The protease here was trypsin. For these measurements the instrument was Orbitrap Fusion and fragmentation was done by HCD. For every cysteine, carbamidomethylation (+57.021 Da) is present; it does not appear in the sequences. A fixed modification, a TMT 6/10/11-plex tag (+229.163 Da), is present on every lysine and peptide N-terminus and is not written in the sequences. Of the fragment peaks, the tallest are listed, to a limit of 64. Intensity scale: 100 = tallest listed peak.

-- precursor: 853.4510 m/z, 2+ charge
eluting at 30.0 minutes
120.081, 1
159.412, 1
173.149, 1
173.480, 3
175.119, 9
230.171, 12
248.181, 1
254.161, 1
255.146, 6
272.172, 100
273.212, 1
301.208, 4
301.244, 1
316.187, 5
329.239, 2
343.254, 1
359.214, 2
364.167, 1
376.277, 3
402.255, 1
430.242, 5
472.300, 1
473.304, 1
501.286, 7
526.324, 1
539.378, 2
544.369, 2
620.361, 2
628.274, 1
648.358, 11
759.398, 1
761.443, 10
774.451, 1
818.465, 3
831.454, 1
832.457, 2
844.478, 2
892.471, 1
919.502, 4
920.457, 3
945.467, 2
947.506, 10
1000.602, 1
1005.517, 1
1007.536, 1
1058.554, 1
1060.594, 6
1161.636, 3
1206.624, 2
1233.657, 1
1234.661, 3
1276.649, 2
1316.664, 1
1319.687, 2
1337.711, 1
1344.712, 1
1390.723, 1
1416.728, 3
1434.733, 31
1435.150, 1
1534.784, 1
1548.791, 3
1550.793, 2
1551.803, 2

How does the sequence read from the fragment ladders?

For precursor m/z 853.4510 and charge 2+: neutral mass 1704.887 Da.

The y-ion series, read from the C-terminus, with a start of 19.018 (water plus a proton):
y1 175.119: +156.101 = R
y2 272.172: +97.053 = P
y ion 759.398: +487.226 = an open gap
y ion 945.467: +186.069 = a gap that could be W, or A + D, or E + G
y ion 1058.554: +113.087 = L/I
y ion 1276.649: +218.095 = a gap that could be A + F
From: last y ion; to: whole peptide (MH+); difference: 429.25 = a gap that could be A + E, after taking off the terminal +229.16

From a start of one proton (1.007), the b ions read from the N-terminal end:
b1 301.208: +300.201 = A with the terminal +229.16
b2 430.242: +129.034 = E
b3 501.286: +71.044 = A
b4 648.358: +147.072 = F
b5 761.443: +113.085 = L/I
b6 818.465: +57.022 = G
b7 947.506: +129.041 = E
b8 1060.594: +113.088 = L/I
b9 1161.636: +101.042 = T
b11 1319.687: +158.051 = a gap that could be A + S, or G + T
b12 1434.733: +115.046 = D
From the last b ion up to MH+ less water: 253.15 = a gap that could be P + R

Partial sequence: AEAFLGELT<158.051>DPR. I and L are not distinguished.

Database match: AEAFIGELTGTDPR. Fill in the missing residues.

158.051 Da is GT, whose residues add up to 158.069.
Total: 1704.889 Da calculated, 1704.887 Da from the precursor.

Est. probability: 99%
Labelled peaks: 120.081 = imm. F, 175.119 = y1, 230.171 = cleaved tag, 254.161 = y2-H2O, 255.146 = y2-NH3, 272.172 = y2, 273.212 = a1, 301.208 = b1, 402.255 = a2, 430.242 = b2, 501.286 = b3, 620.361 = a4, 648.358 = b4, 759.398 = y7, 761.443 = b5, 818.465 = b6, 945.467 = y9, 947.506 = b7, 1058.554 = y10, 1060.594 = b8, 1161.636 = b9, 1276.649 = y12, 1319.687 = b11, 1416.728 = b12-H2O, 1434.733 = b12